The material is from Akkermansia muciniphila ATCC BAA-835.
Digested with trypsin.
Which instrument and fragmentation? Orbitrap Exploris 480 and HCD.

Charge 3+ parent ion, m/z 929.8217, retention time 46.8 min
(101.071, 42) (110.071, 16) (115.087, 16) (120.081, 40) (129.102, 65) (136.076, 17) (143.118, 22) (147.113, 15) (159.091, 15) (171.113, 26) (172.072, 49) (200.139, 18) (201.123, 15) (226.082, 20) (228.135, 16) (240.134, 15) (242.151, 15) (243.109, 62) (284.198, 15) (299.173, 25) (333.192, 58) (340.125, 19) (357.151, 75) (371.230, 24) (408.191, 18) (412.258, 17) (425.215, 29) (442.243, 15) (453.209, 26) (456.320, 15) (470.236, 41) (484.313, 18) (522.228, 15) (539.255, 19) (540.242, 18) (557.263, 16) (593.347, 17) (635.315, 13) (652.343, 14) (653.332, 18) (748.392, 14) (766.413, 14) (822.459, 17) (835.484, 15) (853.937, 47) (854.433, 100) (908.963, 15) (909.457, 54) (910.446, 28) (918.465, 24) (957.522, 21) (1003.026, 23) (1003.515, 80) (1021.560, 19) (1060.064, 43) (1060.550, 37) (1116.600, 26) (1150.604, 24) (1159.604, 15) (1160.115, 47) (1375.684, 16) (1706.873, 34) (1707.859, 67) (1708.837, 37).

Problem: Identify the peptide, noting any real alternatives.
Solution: NGANISLLGIQPDGSSIEWNKFIWK
Posterior probability: 99%
Alternatives: none in contention

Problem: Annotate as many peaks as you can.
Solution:
- Q immonium, 101.071
- F immonium, 120.081
- y1-18, 129.102
- internal LG-28, 143.118
- y1, 147.113
- W immonium, 159.091
- internal LG, 171.113
- b2, 172.072
- internal NI-28, 200.139
- internal IS, 201.123
- b3-17, 226.082
- internal NI, 228.135
- internal IQ, 242.151
- b3, 243.109
- internal LLG, 284.198
- internal ANI, 299.173
- y2, 333.192
- b4-17, 340.125
- b4, 357.151
- internal SLLG, 371.230
- internal LGIQ, 412.258
- a5, 442.243
- b5-17, 453.209
- b5, 470.236
- b6-18, 539.255
- b6-17, 540.242
- b6, 557.263
- y4, 593.347
- b7-18, 652.343
- b7-17, 653.332
- b8-17, 766.413
- y6, 835.484
- y14^2, 853.937
- y15-18^2, 908.963
- y15-17^2, 909.457
- y7, 1021.560
- y8, 1150.604
- y20^2, 1159.604

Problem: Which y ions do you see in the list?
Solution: y1, y2, y4, y6, y7, y8, y14 and y20.

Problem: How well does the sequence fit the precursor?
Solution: Error in ppm: +1.5 (calculated m/z 929.8203).

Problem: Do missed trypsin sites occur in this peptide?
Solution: The peptide has 1, after K21.